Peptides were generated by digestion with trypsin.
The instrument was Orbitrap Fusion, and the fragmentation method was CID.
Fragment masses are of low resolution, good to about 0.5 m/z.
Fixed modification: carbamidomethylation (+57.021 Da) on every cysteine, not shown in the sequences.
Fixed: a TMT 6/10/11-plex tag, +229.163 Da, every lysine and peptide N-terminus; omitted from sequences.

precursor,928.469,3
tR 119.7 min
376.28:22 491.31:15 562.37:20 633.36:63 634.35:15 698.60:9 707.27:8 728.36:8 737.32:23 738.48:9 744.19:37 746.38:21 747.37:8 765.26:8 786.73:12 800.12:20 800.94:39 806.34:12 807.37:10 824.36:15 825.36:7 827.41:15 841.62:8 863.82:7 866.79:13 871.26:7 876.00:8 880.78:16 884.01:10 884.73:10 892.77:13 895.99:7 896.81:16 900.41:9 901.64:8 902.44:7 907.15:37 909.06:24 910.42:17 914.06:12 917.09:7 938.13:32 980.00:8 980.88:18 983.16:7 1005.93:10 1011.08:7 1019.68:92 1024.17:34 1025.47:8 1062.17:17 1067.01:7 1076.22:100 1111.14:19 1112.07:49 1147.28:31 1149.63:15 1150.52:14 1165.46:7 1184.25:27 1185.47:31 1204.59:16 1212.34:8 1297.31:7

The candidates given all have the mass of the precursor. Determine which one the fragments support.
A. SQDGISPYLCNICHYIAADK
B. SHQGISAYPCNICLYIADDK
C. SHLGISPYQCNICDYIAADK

Choice C (SHLGISPYQCNICDYIAADK). The b and y ion matches total 14 for A, 8 for B and 24 for C.

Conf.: confident
Identified fragments: 376.28 y1+; 491.31 y2+; 562.37 y3+; 633.36 y4+; 634.35 y4+ 13C; 728.36 y5-H2O+; 737.32 b5+; 738.48 b5+ 13C; 744.19 b11++; 746.38 y5+; 747.37 y5+ 13C; 786.73 y11++; 806.34 b6-H2O+; 824.36 b6+; 825.36 b6+ 13C; 871.26 b13-H2O++; 880.78 b13++; 938.13 b14++; 980.88 y14++; 1019.68 b15++; 1024.17 y15++; 1067.01 b16-H2O++; 1076.22 b16++; 1147.28 b18++; 1165.46 y18++; 1184.25 y8+; 1204.59 b19++